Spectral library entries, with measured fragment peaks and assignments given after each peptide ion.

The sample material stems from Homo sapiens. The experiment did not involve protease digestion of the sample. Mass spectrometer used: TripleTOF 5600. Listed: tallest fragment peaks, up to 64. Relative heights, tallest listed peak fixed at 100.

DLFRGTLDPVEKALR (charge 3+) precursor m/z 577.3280
x:202.103 rel_int:5;
x:311.176 rel_int:4;
x:359.237 rel_int:7 annotation:y3;
x:363.164 rel_int:4;
x:363.174 rel_int:11;
x:363.188 rel_int:6;
x:401.240 rel_int:6;
x:401.254 rel_int:5;
x:406.747 rel_int:14 annotation:y7^2;
x:472.257 rel_int:4;
x:487.330 rel_int:9 annotation:y4;
x:487.341 rel_int:10;
x:487.349 rel_int:5;
x:598.369 rel_int:4 annotation:y5-H2O;
x:598.380 rel_int:5;
x:599.352 rel_int:5 annotation:y5-NH3;
x:616.354 rel_int:11;
x:616.368 rel_int:14;
x:616.374 rel_int:9;
x:616.381 rel_int:7 annotation:y5;
x:616.389 rel_int:31;
x:616.397 rel_int:11;
x:616.406 rel_int:15;
x:690.341 rel_int:7;
x:690.351 rel_int:6 annotation:b6;
x:690.365 rel_int:10;
x:690.376 rel_int:13;
x:690.400 rel_int:4;
x:713.443 rel_int:4;
x:715.430 rel_int:12;
x:715.449 rel_int:14 annotation:y6;
x:715.473 rel_int:10;
x:715.482 rel_int:5;
x:751.444 rel_int:4 annotation:y13^2;
x:775.459 rel_int:5;
x:803.443 rel_int:4 annotation:b7;
x:803.454 rel_int:5;
x:803.466 rel_int:10;
x:803.489 rel_int:4;
x:812.482 rel_int:7;
x:812.499 rel_int:32 annotation:y7;
x:812.521 rel_int:13;
x:812.530 rel_int:15;
x:812.538 rel_int:5;
x:820.483 rel_int:6;
x:846.507 rel_int:4;
x:918.415 rel_int:4;
x:918.436 rel_int:9;
x:918.455 rel_int:76;
x:918.476 rel_int:60 annotation:b8;
x:918.487 rel_int:54;
x:918.502 rel_int:41;
x:918.535 rel_int:7;
x:1015.502 rel_int:6 annotation:b9;
x:1114.632 rel_int:4 annotation:b10;
x:1321.624 rel_int:6;
x:1515.872 rel_int:5;
x:1573.917 rel_int:4;
x:1729.084 rel_int:5;
x:1729.978 rel_int:100 annotation:p;
x:1730.067 rel_int:19;
x:1730.090 rel_int:10;
x:1730.150 rel_int:4;
x:2728.457 rel_int:5
Confidence: 99%

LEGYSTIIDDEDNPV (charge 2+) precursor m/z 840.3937
x:129.099 rel_int:9;
x:136.075 rel_int:14 annotation:immonium Y;
x:193.101 rel_int:10;
x:215.134 rel_int:95;
x:215.140 rel_int:100 annotation:y2;
x:215.150 rel_int:23;
x:217.083 rel_int:10;
x:243.126 rel_int:18;
x:243.136 rel_int:10 annotation:b2;
x:243.144 rel_int:8;
x:245.077 rel_int:12;
x:284.164 rel_int:13;
x:295.125 rel_int:11;
x:300.145 rel_int:9;
x:300.149 rel_int:11;
x:300.156 rel_int:17 annotation:b3;
x:300.162 rel_int:13;
x:360.096 rel_int:9;
x:373.161 rel_int:12;
x:435.213 rel_int:8;
x:461.111 rel_int:8;
x:504.244 rel_int:10;
x:588.224 rel_int:15;
x:615.287 rel_int:11;
x:633.302 rel_int:11 annotation:b6-H2O;
x:650.318 rel_int:9;
x:684.285 rel_int:10;
x:685.216 rel_int:8;
x:685.231 rel_int:9;
x:688.281 rel_int:10 annotation:y6;
x:702.247 rel_int:12;
x:702.300 rel_int:17;
x:728.359 rel_int:9;
x:736.396 rel_int:16 annotation:a7;
x:738.289 rel_int:10;
x:746.358 rel_int:9;
x:746.373 rel_int:8 annotation:b7-H2O;
x:764.373 rel_int:14 annotation:b7;
x:768.252 rel_int:9;
x:809.370 rel_int:11;
x:815.353 rel_int:13;
x:871.374 rel_int:9;
x:877.461 rel_int:11 annotation:b8;
x:877.482 rel_int:11;
x:898.416 rel_int:8;
x:916.418 rel_int:10 annotation:y8;
x:918.457 rel_int:8;
x:918.504 rel_int:8;
x:925.423 rel_int:8;
x:1104.461 rel_int:15;
x:1107.535 rel_int:10 annotation:b10;
x:1143.290 rel_int:16;
x:1147.504 rel_int:9;
x:1170.594 rel_int:9;
x:1174.629 rel_int:8;
x:1222.526 rel_int:8;
x:1316.533 rel_int:8;
x:1351.550 rel_int:8 annotation:b12;
x:1465.609 rel_int:9;
x:1465.620 rel_int:14 annotation:b13;
x:1465.652 rel_int:14;
x:1651.748 rel_int:12;
x:1681.832 rel_int:9;
x:1750.879 rel_int:8
Confidence: 99%

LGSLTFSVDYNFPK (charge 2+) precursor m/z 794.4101
x:120.080 rel_int:20 annotation:immonium F;
x:213.117 rel_int:12;
x:215.133 rel_int:15;
x:217.115 rel_int:12;
x:221.129 rel_int:13;
x:233.126 rel_int:24;
x:240.131 rel_int:33 annotation:b3-H2O;
x:244.157 rel_int:30 annotation:y2;
x:249.121 rel_int:12;
x:258.144 rel_int:12 annotation:b3;
x:265.172 rel_int:10;
x:278.119 rel_int:17;
x:302.157 rel_int:15;
x:318.159 rel_int:14;
x:325.221 rel_int:12;
x:341.207 rel_int:9;
x:344.200 rel_int:9;
x:345.260 rel_int:12;
x:371.225 rel_int:14 annotation:b4;
x:373.220 rel_int:9 annotation:y3-H2O;
x:391.222 rel_int:22 annotation:y3;
x:399.229 rel_int:13;
x:404.196 rel_int:12;
x:421.135 rel_int:12;
x:454.261 rel_int:19 annotation:b5-H2O;
x:456.274 rel_int:12;
x:457.253 rel_int:13;
x:488.258 rel_int:16 annotation:y4-NH3;
x:489.234 rel_int:12;
x:492.230 rel_int:12;
x:504.235 rel_int:10;
x:505.277 rel_int:17 annotation:y4;
x:540.189 rel_int:13;
x:550.262 rel_int:10 annotation:y9-NH3^2;
x:562.219 rel_int:10;
x:591.306 rel_int:10;
x:653.318 rel_int:9;
x:668.339 rel_int:10 annotation:y5;
x:668.395 rel_int:14;
x:677.369 rel_int:10;
x:681.350 rel_int:21;
x:683.383 rel_int:14;
x:685.435 rel_int:14;
x:745.395 rel_int:11;
x:752.371 rel_int:10;
x:783.374 rel_int:25 annotation:y6;
x:785.498 rel_int:14;
x:813.387 rel_int:10;
x:833.411 rel_int:15;
x:857.402 rel_int:12;
x:873.387 rel_int:11;
x:882.435 rel_int:19 annotation:y7;
x:890.418 rel_int:11;
x:921.490 rel_int:34;
x:921.557 rel_int:100;
x:922.532 rel_int:18;
x:968.515 rel_int:23;
x:969.481 rel_int:65 annotation:y8;
x:1066.594 rel_int:12;
x:1099.497 rel_int:16 annotation:y9-NH3;
x:1116.552 rel_int:48 annotation:y9;
x:1217.603 rel_int:53 annotation:y10;
x:1948.818 rel_int:10;
x:2387.478 rel_int:10
Confidence: 99%